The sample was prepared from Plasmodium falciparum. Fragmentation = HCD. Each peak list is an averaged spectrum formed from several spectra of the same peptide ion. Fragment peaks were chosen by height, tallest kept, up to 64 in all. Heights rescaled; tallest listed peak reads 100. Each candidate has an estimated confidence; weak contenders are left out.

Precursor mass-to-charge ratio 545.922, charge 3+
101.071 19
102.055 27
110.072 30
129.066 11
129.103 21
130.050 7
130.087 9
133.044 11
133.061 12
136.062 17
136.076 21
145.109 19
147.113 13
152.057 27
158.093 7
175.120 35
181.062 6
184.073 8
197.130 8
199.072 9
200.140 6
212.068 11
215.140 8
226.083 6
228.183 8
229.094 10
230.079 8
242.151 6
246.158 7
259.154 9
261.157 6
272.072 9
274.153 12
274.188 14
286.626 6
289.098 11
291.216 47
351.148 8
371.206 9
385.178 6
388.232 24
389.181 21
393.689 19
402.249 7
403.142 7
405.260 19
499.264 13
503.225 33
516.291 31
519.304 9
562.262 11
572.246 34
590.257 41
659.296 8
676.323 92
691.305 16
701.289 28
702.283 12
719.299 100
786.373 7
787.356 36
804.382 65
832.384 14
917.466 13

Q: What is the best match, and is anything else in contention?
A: (itraq4)-EDNSEIQC(cam)QNVR
Estimated confidence: 99%

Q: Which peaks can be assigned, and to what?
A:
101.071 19 imm Q
102.055 27 imm E
110.072 30 n/a
129.066 11 n/a
129.103 21 n/a
130.050 7 n/a
130.087 9 n/a
133.044 11 imm C(cam)
133.061 12 n/a
136.062 17 n/a
136.076 21 n/a
145.109 19 intact tag
147.113 13 n/a
152.057 27 n/a
158.093 7 y1-NH3
175.120 35 y1
181.062 6 n/a
184.073 8 n/a
197.130 8 n/a
199.072 9 n/a
200.140 6 n/a
212.068 11 n/a
215.140 8 n/a
226.083 6 n/a
228.183 8 n/a
229.094 10 n/a
230.079 8 DN internal
242.151 6 IQ internal
246.158 7 a1
259.154 9 n/a
261.157 6 n/a
272.072 9 n/a
274.153 12 b1
274.188 14 y2
286.626 6 n/a
289.098 11 QC(cam) internal
291.216 47 n/a
351.148 8 n/a
371.206 9 y3-NH3
385.178 6 n/a
388.232 24 y3
389.181 21 b2
393.689 19 n/a
402.249 7 n/a
403.142 7 C(cam)QN internal
405.260 19 n/a
499.264 13 y4-NH3
503.225 33 b3
516.291 31 y4
519.304 9 n/a
562.262 11 a4
572.246 34 b4-H2O
590.257 41 b4
659.296 8 y5-NH3
676.323 92 y5
691.305 16 a5
701.289 28 b5-H2O
702.283 12 b5-H2O iso1
719.299 100 b5
786.373 7 n/a
787.356 36 y6-NH3
804.382 65 y6
832.384 14 b6
917.466 13 y7

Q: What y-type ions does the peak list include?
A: y1, y2, y3, y4, y5, y6 and y7.

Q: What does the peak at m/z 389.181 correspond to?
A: m/z 389.181 corresponds to b2, i.e. the first 2 residues (ED), charge 1+.

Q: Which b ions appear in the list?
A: b1, b2, b3, b4, b5 and b6.

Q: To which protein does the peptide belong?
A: High molecular weight rhoptry protein 3 (RhopH3, Q8I395), residues 414 to 425.